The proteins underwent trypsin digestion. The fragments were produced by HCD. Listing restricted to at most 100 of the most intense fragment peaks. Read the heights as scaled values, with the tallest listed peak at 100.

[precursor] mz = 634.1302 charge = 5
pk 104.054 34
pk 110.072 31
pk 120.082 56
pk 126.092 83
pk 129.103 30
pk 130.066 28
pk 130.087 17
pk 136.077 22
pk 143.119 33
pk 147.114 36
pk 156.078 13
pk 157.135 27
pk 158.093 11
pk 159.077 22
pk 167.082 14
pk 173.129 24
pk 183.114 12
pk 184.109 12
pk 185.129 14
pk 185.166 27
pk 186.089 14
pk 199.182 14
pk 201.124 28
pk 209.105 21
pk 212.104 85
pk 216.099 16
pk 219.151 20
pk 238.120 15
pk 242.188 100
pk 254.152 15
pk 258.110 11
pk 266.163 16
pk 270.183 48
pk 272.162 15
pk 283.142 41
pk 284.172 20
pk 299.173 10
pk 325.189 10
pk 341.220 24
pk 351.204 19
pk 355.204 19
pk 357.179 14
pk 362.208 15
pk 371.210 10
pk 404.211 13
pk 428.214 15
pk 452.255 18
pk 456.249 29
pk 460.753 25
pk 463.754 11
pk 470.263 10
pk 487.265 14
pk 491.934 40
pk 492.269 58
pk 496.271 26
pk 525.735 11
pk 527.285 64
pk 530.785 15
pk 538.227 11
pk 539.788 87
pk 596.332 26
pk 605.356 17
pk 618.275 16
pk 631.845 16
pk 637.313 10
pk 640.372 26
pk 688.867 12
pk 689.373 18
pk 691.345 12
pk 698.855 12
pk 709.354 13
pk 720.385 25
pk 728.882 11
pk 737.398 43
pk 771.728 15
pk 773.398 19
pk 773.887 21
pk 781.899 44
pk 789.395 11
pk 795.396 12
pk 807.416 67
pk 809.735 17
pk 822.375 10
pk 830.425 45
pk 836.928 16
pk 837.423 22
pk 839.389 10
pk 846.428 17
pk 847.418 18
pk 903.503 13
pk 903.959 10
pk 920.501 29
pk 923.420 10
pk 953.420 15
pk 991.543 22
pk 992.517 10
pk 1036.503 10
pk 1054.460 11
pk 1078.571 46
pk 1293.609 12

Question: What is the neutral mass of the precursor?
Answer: It comes to 3165.615 Da, via (m/z − 1.00728) × 5.

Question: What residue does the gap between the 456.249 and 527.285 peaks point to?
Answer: The peaks are 71.036 apart, matching alanine (A) with residue mass 71.037.

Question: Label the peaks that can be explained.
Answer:
a2 242.188
y10++ 539.788
int(PN) 212.104
y7 807.416
b5 527.285
y4 492.269
b2 270.183
y10 1078.571
b15++ 781.899
y14++ 737.398
int(PNA) 283.142
y14+++ 491.934
y1 147.114
imm M 104.054
a1 143.119
imm H 110.072
y1-H2O 129.103
b4 456.249
y8 920.501
int(LS) 201.124
int(AL-CO) 157.135
b6 640.372
y9++ 496.271
y11++ 596.332
y6 720.385
y8++ 460.753
b3 341.220
int(LS-CO) 173.129
y9 991.543
int(SA) 159.077
int(AH) 209.105
y2 284.172
y13++ M+1 689.373
b16++ 847.418
y5 605.356
y1-NH3 130.087
int(TN) 216.099
y12++ 631.845
y2-H2O 266.163
b7-H2O++ 362.208
y10-H2O++ 530.785
int(ALS) 272.162
int(ALS-H2O) 254.152
int(AL) 185.129
int(VADA) 357.179
y9-H2O++ 487.265
int(NA) 186.089
y7++ 404.211
int(LS-H2O) 183.114
y13++ 688.867
int(PN-CO) 184.109
int(NA-CO) 158.093
int(ADA) 258.110
b9++ 463.754
y7-H2O 789.395
y14-NH3++ 728.882
b20-NH3++ 1036.503
b7++ 371.210
int(NAL) 299.173

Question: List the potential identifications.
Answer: [Acetyl]-KVADALTNAVAHVDDMPNALSALSDLHAHK, probability 98%

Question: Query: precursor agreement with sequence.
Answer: m/z (calc) = 634.1248; error = +8.5 ppm.

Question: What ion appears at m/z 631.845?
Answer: The signal at m/z 631.845 is annotated y12++: the last 12 residues (ALSALSDLHAHK), charge 2+.

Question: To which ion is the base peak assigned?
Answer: mz=242.188; ion=a2; description=the first 2 residues (KV), charge 1+, minus CO